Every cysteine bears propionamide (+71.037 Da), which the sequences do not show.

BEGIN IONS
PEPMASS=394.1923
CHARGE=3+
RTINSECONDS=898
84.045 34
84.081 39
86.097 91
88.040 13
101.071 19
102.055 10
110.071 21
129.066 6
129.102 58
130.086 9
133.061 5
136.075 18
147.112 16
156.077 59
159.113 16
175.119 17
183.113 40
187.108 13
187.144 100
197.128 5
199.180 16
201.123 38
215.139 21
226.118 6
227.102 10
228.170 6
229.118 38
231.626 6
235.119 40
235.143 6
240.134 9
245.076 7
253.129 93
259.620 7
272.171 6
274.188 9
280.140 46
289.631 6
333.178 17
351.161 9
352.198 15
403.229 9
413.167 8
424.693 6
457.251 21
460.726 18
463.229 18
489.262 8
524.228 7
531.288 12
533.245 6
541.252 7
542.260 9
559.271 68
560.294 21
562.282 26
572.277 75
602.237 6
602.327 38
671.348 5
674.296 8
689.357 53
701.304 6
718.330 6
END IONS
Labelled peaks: 156.077 -> y1 | 253.129 -> y2 | 352.198 -> y3 | 541.252 -> y9²⁺ | 228.170 -> b2 | 701.304 -> b6 | 351.161 -> b6²⁺ | 235.119 -> y2-H2O | 463.229 -> y4-NH3 | 289.631 -> y5-NH3²⁺ | 84.045 -> imm. E-H2O | 84.081 -> imm. K-NH3 | 88.040 -> imm. D | 101.071 -> imm. Q | 102.055 -> imm. E | 110.071 -> imm. H
Ranking:
1) VKDENDQVPH | 0.99
Modified residues: none
Mass error: +2.6 ppm
Matched intensity: 27%
Bond coverage: 6 of 9
Protein: Cadherin-16 (CDH16, Q5E9G7)
Residues: 116-125
Measured neutral mass: 1179.555 Da
Peptide ends: one end was not made by the enzyme

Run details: Organism: Bos taurus. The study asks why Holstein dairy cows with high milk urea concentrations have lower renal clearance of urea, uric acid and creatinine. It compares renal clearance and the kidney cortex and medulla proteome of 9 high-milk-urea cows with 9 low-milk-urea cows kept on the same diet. Recorded for this sample: strain: German Holstein; material: kidney cortex and medulla; medium: total mixed ration, 15% crude protein. Proteins were digested with trypsin. Instrument = Q Exactive HF.